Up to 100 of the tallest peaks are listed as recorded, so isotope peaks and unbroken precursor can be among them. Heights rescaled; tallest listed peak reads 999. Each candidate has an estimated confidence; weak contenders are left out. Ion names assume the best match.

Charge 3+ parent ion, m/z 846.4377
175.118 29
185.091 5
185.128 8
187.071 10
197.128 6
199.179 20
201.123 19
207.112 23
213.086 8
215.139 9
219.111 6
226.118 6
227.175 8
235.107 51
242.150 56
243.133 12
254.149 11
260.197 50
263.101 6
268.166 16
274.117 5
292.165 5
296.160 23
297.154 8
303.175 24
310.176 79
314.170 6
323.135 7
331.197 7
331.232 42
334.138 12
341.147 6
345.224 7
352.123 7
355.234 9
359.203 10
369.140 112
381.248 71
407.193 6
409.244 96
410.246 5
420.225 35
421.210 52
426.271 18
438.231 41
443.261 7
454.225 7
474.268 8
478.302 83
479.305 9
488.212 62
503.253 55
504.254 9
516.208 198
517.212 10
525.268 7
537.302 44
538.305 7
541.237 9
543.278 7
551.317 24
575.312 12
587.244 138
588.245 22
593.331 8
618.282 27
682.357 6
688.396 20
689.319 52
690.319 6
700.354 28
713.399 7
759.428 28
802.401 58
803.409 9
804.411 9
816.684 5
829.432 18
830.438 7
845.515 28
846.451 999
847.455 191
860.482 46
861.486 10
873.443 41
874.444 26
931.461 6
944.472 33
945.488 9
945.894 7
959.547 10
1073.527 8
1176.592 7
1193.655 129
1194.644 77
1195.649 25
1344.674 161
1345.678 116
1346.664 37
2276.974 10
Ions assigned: y1+ +R (175.12) | y2+ +Q (303.18) | y4+ +AE (503.25) | y5+ +D (618.28) | y6+ +A (689.32) | y7+ +I (802.40) | y8+ +A (873.44) | y9+ +A (944.47) | y10+ +E (1073.53) | y13+ +ASL (1344.67) | b4-H2O+ (407.19) | b11-NH3+ (1176.59) | int. AEI-H2O (296.16) | int. AEI (314.17) | y4+ M+1 (504.25) | y6+ M+1 (690.32) | y7+ M+1 (803.41) | y8+ M+1 (874.44) | y13+ M+1 (1345.68)
Best hit: [Gln->pyro-Glu]-QAEIEGLKGQRASLEAAIADAEQR, high, 90%
Monoisotopic mass: 2536.2881 Da; Mass error: +1.2 ppm; Intensity explained: 17%; Cleavages seen: 10 of 23; Protein match: Keratin, type II cytoskeletal 8 (KRT8, P05787); Residues whose order the peaks leave open: Q1-R11, A12-L14, A21-E22

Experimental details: Origin (species): Homo sapiens. Recorded for this sample: material: colon mucosa biopsy; clinical group: rheumatoid arthritis, gastrointestinal healthy; method: label-free LC-MS/MS, Q Exactive Plus, positive DDA. MS/MS fragmentation: HCD.